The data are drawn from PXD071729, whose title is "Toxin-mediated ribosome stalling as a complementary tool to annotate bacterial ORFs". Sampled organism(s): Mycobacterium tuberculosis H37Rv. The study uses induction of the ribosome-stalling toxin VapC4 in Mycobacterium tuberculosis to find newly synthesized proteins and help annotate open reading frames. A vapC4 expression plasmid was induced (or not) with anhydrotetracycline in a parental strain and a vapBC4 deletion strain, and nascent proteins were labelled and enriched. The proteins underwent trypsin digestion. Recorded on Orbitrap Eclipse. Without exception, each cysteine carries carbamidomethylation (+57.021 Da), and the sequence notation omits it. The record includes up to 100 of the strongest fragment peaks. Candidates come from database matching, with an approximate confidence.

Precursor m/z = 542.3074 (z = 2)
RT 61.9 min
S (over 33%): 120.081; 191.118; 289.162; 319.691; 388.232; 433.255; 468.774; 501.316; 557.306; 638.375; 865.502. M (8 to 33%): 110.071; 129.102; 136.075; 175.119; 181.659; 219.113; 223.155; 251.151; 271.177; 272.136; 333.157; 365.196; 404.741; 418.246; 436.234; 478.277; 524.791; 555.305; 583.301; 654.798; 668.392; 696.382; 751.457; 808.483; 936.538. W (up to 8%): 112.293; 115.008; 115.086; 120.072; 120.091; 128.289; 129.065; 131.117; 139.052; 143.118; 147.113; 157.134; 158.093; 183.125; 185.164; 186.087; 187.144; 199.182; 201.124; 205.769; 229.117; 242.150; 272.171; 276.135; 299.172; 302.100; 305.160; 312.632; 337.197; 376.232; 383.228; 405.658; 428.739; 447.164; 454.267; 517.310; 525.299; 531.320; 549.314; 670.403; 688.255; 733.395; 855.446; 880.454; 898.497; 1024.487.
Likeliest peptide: FAGGLHIVGGR
Estimated confidence: 0.99
Modifications: none
Matched intensity: 75%
Cleavages seen: 9 of 10
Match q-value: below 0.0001
Protein match: Probable cell division protein WhiA (whiA, P9WF45)
Stretches of unproven order: none
Peak assignments: {"110.07": "immonium H", "120.08": "immonium F", "129.07": "internal AG", "158.09": "y_1-NH3", "175.12": "y_1", "186.09": "internal AGG", "191.12": "a_2", "219.11": "b_2", "223.16": "internal LH-CO", "251.15": "internal LH", "272.14": "y_3-NH3", "276.14": "b_3", "289.16": "y_3", "299.17": "internal AGGL", "305.16": "a_4", "319.69": "y_6++", "333.16": "b_4", "365.20": "internal GGLH", "376.23": "y_7++", "388.23": "y_4", "404.74": "y_8++", "433.26": "y_9++", "468.77": "y_10++", "501.32": "y_5", "555.31": "a_6", "583.30": "b_6", "638.38": "y_6", "668.39": "a_7", "696.38": "b_7", "751.46": "y_7", "808.48": "y_8", "865.50": "y_9", "936.54": "y_10"}